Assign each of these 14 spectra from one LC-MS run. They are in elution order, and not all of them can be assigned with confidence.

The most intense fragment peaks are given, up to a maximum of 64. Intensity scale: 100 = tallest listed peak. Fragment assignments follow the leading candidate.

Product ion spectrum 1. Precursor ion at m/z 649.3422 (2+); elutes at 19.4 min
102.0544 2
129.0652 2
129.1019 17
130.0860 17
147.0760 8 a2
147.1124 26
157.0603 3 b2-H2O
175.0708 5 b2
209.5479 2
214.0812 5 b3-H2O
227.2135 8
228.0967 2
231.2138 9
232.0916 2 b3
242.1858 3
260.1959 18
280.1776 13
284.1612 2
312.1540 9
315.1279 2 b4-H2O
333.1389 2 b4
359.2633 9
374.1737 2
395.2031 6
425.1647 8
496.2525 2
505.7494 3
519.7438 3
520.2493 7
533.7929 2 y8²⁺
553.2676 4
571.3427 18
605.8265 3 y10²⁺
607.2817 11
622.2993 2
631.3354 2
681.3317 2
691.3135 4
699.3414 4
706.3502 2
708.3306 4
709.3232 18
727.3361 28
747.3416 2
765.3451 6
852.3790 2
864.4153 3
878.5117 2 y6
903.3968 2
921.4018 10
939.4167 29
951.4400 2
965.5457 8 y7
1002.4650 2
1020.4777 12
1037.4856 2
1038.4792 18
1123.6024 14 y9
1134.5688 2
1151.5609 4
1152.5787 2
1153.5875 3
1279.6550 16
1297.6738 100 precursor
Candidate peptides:
1) SSGTSYPDVLK(itraq4) | more likely than not

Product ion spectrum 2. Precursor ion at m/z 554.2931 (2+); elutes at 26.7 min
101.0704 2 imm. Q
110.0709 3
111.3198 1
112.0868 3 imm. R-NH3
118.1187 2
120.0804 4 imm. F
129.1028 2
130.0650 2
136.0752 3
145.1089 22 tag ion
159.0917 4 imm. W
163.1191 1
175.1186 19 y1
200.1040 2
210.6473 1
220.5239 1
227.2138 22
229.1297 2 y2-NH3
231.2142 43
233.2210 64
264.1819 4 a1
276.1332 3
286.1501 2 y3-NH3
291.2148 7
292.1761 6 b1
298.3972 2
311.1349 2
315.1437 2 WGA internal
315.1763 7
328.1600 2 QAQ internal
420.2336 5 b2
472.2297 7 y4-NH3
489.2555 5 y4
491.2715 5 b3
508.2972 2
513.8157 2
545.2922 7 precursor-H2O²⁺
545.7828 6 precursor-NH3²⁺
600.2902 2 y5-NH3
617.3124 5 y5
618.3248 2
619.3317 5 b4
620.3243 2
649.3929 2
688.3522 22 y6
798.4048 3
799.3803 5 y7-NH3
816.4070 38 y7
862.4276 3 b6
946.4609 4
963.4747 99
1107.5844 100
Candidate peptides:
1) (itraq4)-FQAQWGAR | almost certain
Molecular formula: C48[13C]3H74N15[15N]O12; Calculated mass: 1106.5743 Da; Explained intensity: 33%; Specificity: one end was not made by the enzyme

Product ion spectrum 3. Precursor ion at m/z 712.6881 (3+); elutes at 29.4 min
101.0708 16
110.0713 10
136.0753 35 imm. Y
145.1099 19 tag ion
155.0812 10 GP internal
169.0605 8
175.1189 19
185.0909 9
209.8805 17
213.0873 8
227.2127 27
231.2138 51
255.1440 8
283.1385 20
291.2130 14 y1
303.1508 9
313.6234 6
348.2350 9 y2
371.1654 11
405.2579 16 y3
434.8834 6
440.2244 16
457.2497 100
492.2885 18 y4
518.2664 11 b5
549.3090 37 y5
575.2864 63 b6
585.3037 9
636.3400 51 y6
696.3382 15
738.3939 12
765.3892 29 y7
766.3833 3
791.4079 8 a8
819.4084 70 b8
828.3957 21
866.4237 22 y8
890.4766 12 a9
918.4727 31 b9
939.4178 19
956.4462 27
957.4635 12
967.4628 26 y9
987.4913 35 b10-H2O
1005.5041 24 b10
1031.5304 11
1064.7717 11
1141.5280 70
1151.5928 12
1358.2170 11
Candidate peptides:
1) (itraq4)-TGGTGGPFVSYTTESGSGGK(itraq4) selected as M+1 | almost certain
Molecular formula: C86[13C]6H143N23[15N]2O33; Calculated mass: 2134.0422 Da; Explained intensity: 49%

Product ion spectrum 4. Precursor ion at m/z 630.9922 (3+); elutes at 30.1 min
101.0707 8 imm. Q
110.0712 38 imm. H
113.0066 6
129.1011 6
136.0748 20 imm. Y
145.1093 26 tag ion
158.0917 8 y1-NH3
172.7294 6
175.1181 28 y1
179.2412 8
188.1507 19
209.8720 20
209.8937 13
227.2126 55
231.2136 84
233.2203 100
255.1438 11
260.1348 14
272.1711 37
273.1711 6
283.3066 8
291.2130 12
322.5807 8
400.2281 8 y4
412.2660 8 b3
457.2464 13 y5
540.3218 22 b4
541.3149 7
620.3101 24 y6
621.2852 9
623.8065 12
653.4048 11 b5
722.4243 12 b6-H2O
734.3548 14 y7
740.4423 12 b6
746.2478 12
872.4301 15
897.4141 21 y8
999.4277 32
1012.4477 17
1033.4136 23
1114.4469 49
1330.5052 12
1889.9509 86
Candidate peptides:
1) (itraq4)-GPIQLSHNYNYGPAGR selected as M+3 | about even
2) (itraq4)-GPIQLSHN(deam)YNYGPAGR selected as M+2 | about even

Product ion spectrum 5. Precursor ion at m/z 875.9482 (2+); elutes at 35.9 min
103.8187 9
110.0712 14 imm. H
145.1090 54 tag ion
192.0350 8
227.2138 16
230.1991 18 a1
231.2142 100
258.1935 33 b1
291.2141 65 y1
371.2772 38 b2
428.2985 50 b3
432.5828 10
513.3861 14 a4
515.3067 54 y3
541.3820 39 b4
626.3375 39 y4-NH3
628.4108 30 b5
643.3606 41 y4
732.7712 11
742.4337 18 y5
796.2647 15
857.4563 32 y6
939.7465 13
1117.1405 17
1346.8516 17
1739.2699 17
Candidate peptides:
1) (itraq4)-LLGISC(mmts)DDVQSHK(itraq4) selected as M+2 | highly likely
Molecular formula: C68[13C]6H125N19[15N]2O23S2; Calculated mass: 1747.8841 Da; Explained intensity: 70%

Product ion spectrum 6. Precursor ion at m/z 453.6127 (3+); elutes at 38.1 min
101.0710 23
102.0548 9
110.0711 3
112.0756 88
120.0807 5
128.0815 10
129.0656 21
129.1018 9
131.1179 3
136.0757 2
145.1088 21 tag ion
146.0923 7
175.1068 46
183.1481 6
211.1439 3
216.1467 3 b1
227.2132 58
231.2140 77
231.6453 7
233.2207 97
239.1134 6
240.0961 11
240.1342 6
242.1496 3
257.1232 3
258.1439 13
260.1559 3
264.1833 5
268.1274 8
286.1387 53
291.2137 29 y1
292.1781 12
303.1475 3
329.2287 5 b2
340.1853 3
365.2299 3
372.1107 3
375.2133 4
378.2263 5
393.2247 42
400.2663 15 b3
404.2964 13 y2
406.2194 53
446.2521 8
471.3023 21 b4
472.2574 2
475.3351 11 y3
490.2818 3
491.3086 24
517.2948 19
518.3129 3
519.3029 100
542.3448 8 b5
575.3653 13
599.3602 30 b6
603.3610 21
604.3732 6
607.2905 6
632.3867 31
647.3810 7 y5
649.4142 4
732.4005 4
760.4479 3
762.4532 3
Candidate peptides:
1) (itraq4)-ALAAAGLGDAIK(itraq4) | more likely than not
2) (itraq4)-ALAAAGLDGAIK(itraq4) | less likely

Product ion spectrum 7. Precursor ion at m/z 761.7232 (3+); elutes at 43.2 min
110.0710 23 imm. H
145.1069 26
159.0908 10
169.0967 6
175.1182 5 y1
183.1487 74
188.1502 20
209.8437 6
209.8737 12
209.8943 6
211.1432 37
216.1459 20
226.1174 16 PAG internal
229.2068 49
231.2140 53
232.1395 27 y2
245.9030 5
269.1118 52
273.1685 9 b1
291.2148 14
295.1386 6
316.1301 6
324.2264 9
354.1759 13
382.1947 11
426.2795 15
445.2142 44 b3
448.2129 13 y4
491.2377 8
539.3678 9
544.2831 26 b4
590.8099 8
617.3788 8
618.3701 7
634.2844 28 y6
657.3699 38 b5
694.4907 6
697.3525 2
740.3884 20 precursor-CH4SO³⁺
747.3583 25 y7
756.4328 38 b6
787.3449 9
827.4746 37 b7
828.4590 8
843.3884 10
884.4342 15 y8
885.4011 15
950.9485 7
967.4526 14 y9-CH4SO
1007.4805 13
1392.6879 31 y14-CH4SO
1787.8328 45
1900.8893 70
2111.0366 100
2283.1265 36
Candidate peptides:
1) (itraq4)-QGDVIVAPAGSIM(ox)HLAN(deam)TDGR | almost certain
Molecular formula: C93[13C]3H159N28[15N]O33S; Calculated mass: 2282.1447 Da; Explained intensity: 33%

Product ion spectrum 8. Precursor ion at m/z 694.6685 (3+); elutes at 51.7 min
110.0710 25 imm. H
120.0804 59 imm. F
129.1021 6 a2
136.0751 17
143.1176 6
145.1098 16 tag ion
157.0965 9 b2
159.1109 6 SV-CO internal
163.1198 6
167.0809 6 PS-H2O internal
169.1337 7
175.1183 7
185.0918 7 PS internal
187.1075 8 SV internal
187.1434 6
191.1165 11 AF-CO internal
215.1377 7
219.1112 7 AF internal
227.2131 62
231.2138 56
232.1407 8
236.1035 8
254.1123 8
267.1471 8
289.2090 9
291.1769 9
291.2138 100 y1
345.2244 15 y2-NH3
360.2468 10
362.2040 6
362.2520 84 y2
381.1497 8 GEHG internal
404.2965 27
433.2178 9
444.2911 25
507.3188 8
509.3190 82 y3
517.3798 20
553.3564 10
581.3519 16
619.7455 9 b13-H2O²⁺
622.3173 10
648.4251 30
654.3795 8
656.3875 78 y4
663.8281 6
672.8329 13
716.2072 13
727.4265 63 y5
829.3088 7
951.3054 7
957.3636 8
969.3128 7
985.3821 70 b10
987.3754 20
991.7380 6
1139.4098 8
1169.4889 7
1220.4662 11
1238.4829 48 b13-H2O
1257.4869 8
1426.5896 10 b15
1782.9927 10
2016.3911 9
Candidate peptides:
1) VGIC(mmts)GEHGGEPSSVAFFAK(itraq4) | highly likely
Molecular formula: C89[13C]3H140N23[15N]O27S2; Calculated mass: 2080.9832 Da; Explained intensity: 57%

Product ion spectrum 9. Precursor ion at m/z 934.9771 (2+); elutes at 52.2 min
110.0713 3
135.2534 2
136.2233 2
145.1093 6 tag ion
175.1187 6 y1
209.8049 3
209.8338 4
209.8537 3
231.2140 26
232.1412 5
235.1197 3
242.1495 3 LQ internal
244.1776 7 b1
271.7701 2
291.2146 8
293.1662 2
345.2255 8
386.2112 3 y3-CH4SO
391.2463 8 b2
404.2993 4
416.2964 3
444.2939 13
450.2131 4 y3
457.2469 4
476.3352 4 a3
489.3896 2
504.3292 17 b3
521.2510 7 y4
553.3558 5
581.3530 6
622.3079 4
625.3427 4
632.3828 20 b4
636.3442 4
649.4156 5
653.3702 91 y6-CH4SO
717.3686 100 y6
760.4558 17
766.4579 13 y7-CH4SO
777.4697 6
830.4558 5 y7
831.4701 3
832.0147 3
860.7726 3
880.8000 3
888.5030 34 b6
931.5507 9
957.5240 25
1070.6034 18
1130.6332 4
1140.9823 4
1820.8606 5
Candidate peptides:
1) (itraq4)-VFLQQQC(mmts)IPVAM(ox)QR selected as M+2 | highly likely
Molecular formula: C78[13C]3H135N22[15N]O21S3; Calculated mass: 1865.9436 Da; Explained intensity: 59%

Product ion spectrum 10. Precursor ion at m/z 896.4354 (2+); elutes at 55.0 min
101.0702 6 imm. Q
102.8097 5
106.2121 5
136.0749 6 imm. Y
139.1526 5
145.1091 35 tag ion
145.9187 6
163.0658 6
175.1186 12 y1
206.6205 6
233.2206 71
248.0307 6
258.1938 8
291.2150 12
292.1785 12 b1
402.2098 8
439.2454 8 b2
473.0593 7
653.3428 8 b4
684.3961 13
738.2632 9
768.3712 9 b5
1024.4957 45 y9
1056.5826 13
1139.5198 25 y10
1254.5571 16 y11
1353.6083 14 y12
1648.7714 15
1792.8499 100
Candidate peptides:
1) (itraq4)-FFVDN(deam)GTYLTEQGR | highly likely
Molecular formula: C78[13C]3H118N19[15N]O26; Calculated mass: 1790.8597 Da; Explained intensity: 40%

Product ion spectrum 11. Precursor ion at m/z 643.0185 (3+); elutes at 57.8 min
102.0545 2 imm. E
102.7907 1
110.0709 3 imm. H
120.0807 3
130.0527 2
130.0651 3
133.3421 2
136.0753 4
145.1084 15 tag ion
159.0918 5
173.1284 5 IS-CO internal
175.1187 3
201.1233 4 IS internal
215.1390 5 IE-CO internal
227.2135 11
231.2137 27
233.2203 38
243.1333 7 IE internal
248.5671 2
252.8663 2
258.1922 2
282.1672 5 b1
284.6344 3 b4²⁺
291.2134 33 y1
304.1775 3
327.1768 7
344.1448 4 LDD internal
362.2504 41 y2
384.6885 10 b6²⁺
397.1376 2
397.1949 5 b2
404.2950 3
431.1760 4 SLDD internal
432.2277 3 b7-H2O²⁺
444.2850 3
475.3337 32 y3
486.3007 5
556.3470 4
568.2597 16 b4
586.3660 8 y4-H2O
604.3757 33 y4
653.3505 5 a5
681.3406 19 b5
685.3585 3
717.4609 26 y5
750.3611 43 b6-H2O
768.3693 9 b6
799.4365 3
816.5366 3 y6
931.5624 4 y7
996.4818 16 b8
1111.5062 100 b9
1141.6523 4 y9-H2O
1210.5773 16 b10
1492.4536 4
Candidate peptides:
1) (itraq4)-HN(deam)GNISLDDVIEIAK(itraq4) | almost certain
Molecular formula: C78[13C]6H139N21[15N]2O28; Calculated mass: 1926.0302 Da; Explained intensity: 77%

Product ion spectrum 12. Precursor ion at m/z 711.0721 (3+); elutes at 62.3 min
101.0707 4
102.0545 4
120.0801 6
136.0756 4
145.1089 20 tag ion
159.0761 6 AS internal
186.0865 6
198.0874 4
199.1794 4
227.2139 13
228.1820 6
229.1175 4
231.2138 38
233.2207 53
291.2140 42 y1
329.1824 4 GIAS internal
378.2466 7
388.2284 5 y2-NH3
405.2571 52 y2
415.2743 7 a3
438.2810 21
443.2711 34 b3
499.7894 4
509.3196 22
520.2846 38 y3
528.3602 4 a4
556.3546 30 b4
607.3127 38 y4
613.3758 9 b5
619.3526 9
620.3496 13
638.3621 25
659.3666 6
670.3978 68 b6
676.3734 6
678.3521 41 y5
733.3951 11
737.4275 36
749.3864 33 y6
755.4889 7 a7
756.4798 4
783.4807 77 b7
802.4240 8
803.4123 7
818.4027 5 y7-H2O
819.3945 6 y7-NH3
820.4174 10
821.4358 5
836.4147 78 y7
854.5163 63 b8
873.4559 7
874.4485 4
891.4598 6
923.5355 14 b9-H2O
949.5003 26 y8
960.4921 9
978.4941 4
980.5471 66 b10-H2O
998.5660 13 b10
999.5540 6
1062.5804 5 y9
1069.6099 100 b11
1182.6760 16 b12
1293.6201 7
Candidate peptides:
1) (itraq4)-NALIGGIASGALISAASN(deam)NK(itraq4) | almost certain
Molecular formula: C86[13C]6H159N25[15N]2O30; Calculated mass: 2130.1888 Da; Explained intensity: 70%

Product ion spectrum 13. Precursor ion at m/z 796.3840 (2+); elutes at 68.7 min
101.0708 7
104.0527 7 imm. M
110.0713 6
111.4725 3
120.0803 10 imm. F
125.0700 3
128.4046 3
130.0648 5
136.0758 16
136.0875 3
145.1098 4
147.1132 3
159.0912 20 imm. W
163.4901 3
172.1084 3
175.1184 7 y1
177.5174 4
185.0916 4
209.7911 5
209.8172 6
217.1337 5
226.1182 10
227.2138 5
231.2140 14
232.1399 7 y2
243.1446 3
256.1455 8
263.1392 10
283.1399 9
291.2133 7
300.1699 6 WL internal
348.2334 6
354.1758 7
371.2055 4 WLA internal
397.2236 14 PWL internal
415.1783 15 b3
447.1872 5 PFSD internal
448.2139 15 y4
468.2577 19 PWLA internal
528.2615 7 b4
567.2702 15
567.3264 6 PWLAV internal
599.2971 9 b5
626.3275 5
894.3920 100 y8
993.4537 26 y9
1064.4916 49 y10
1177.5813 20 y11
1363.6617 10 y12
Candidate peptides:
1) MPWLAVPFSDSEGR | almost certain
Molecular formula: C72H106N18O21S; Calculated mass: 1590.7501 Da; Explained intensity: 66%

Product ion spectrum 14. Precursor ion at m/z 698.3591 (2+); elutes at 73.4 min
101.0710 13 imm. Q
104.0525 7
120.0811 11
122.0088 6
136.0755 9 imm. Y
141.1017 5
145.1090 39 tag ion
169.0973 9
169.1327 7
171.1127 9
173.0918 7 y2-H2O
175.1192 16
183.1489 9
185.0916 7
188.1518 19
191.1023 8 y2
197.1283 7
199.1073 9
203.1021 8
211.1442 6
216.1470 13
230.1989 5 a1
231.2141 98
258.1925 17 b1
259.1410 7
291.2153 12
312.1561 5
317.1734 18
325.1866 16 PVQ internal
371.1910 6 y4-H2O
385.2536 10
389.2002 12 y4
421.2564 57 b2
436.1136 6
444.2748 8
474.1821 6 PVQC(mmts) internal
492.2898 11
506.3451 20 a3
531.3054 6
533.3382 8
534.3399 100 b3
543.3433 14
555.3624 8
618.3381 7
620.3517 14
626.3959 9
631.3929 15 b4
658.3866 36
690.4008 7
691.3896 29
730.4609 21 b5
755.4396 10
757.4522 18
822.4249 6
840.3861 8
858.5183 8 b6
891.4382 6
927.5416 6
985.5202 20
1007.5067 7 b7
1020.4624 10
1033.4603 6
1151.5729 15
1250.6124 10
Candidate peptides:
1) (itraq4)-IYIPVQC(mmts)PTTA | almost certain
Molecular formula: C60[13C]3H102N13[15N]O17S2; Calculated mass: 1394.7060 Da; Explained intensity: 39%; Specificity: one end was not made by the enzyme

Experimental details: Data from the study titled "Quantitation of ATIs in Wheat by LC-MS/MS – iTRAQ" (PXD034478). Species listed for the study: Triticum aestivum and Triticum turgidum subsp. durum. Amylase/trypsin inhibitors (ATIs) were silenced in common wheat (Bobwhite, by RNAi) and durum wheat (Svevo, by CRISPR-Cas9 editing), and controls and silenced lines were compared by several LC-MS/MS quantitation approaches. In this iTRAQ dataset each durum or common wheat repetition combined the control cultivar (two channels) and one silenced line (two channels) in a 4-plex, fractionated into 12 high-pH fractions. Flour extracted with 50% 1-propanol/Tris/DTT (total extractable protein), acetone precipitation, trypsin digestion, iTRAQ 4-plex labelling, high-pH RP fractionation into 12 fractions, nanoLC on PepMap C18 with Q Exactive HF DDA. Recorded for this sample: material: wholemeal flour (grain); extract: total extractable protein (50% 1-propanol, Tris-HCl, DTT), tryptic peptides; itraq mix: control cultivar (114, 116) and ATI-silenced line (115, 117). For digestion, trypsin was used. Acquisition was done on Q Exactive HF.